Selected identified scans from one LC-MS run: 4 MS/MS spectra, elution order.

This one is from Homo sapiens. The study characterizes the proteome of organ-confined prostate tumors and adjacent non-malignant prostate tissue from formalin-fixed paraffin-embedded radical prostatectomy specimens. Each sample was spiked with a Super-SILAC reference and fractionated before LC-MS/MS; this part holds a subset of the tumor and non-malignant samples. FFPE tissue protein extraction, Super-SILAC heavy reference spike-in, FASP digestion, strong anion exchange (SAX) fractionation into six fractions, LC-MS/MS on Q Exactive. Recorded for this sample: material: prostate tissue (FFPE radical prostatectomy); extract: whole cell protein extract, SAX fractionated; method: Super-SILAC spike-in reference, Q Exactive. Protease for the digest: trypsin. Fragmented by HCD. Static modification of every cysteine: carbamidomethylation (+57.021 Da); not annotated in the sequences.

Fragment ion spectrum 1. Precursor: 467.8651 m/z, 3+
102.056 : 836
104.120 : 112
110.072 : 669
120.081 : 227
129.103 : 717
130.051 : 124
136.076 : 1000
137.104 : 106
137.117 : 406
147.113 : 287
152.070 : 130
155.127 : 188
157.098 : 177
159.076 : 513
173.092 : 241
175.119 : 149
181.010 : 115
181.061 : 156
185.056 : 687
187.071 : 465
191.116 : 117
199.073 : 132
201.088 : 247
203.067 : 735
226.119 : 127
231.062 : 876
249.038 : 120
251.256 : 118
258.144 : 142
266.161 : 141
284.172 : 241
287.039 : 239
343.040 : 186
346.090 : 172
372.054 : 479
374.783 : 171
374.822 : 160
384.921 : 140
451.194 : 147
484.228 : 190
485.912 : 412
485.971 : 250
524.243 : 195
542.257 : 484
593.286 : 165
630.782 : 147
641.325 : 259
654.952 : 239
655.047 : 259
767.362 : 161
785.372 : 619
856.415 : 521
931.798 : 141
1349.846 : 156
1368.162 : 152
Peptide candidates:
1. DDDAEAGSVEEHK (0.99)
Protein: Oxysterol-binding protein-related protein 9 (OSBPL9, Q96SU4); Protein positions: 360-372; Order not fixed by the main ion series: A4-E5, G7-S8
Marked peaks: imm(E) 102.056, imm(H) 110.072, y1-H2O 129.103, y1 147.113, a2 203.067, b2 231.062, y2-H2O 266.161, y2 284.172, b3 346.090, y9-H2O++ 484.228, y4-H2O 524.243, y4 542.257, y5 641.325, y7-H2O 767.362, y7 785.372, y8 856.415

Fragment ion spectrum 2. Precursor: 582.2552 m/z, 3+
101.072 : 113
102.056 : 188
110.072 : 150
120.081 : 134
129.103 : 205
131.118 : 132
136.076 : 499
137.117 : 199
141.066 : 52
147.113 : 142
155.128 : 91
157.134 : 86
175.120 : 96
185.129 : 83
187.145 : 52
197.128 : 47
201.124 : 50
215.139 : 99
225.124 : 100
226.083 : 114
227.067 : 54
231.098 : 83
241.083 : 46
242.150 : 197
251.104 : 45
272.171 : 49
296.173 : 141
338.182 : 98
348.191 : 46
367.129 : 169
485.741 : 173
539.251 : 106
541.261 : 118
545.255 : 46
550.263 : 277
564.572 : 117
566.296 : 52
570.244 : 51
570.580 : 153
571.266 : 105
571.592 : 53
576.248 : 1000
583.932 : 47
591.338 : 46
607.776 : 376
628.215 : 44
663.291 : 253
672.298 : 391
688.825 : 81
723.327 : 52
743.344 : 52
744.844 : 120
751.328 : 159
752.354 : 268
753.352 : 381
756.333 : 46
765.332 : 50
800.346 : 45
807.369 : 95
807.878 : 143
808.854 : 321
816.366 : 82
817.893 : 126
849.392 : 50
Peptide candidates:
1. QN[Deamidated]GTEDESYEYRPR (0.95)
Protein: Protein furry homolog-like (FRYL, O94915); Protein positions: 85-98; Order not fixed by the main ion series: G3-T4, S8-E10, Y11-R12
Marked peaks: a1 101.072, imm(E) 102.056, imm(Y) 136.076, y1 175.120, b2-H2O 226.083, b2-NH3 227.067, TE internal 231.098, SY internal 251.104, y2 272.171, y4++ 296.173, y7++ 485.741, y8-H2O++ 541.261, y8++ 550.263, prec-H2O+++ 576.248, y4 591.338, y9++ 607.776, b6-H2O 628.215, y10-H2O++ 663.291, y10++ 672.298, y12++ 751.328, y13++ 808.854

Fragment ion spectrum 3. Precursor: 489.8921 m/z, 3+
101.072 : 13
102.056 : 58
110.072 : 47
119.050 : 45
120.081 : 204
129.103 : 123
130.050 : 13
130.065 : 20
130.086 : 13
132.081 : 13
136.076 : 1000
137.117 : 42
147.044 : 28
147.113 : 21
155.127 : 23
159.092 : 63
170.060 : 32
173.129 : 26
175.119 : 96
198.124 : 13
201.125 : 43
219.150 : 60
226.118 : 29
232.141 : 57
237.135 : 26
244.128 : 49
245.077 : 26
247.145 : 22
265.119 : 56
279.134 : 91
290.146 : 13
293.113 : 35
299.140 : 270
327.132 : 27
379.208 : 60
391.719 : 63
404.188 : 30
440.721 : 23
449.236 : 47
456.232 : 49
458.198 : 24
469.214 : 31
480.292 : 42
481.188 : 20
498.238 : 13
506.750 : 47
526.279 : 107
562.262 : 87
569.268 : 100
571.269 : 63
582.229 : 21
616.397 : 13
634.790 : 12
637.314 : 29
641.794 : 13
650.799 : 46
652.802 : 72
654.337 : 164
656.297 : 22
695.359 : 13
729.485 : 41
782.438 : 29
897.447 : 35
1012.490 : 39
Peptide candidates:
1. YYEDN[Deamidated]KQFFGR (0.99)
Protein: NADH dehydrogenase [ubiquinone] 1 alpha subcomplex subunit 12 (NDUFA12, Q9UI09); Protein positions: 48-58; Order not fixed by the main ion series: none
Marked peaks: imm(Q) 101.072, imm(E) 102.056, imm(F) 120.081, imm(Y) 136.076, y1 175.119, y2 232.141, N[Deamidated]K internal 244.128, ED internal 245.077, YE-CO internal 265.119, YE internal 293.113, a2 299.140, b2 327.132, y3 379.208, y6++ 391.719, y7-NH3++ 440.721, y7++ 449.236, y8-NH3++ 498.238, y8++ 506.750, y4 526.279, y9-H2O++ 562.262, y9++ 571.269, y5-NH3 637.314, y10++ 652.802, y5 654.337, y6 782.438, y7 897.447, y8 1012.490

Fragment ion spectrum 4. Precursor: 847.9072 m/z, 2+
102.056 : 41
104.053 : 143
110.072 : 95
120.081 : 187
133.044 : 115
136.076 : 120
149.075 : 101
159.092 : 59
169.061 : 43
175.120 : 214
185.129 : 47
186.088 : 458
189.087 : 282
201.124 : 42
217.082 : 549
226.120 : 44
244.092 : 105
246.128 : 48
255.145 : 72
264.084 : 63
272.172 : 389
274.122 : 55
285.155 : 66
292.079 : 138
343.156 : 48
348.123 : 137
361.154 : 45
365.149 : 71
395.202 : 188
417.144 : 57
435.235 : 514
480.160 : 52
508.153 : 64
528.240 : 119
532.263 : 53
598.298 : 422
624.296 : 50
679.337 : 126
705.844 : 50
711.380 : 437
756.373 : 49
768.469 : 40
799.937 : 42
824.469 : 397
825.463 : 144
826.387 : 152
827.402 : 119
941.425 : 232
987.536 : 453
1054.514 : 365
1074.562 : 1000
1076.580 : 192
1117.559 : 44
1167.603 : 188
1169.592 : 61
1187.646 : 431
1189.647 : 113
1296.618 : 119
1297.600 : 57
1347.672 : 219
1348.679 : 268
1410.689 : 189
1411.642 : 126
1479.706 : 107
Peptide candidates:
1. SEMCLSYLLYYPR (0.99)
Protein: DBH-like monooxygenase protein 1 (MOXD1, Q6UVY6); Protein positions: 462-474; Order not fixed by the main ion series: S1-E2
Marked peaks: imm(E) 102.056, imm(M) 104.053, imm(C(cam)) 133.044, imm(Y) 136.076, y1 175.120, a2 189.087, LS internal 201.124, b2 217.082, CL-CO internal 246.128, y2-NH3 255.145, MC-CO internal 264.084, y2 272.172, CL internal 274.122, MC internal 292.079, b3 348.123, CLS internal 361.154, y3 435.235, a4 480.160, b4 508.153, y4 598.298, y5 711.380, y6 824.469, y7 987.536, y8 1074.562, y9 1187.646, y10 1347.672, y10 iso1 1348.679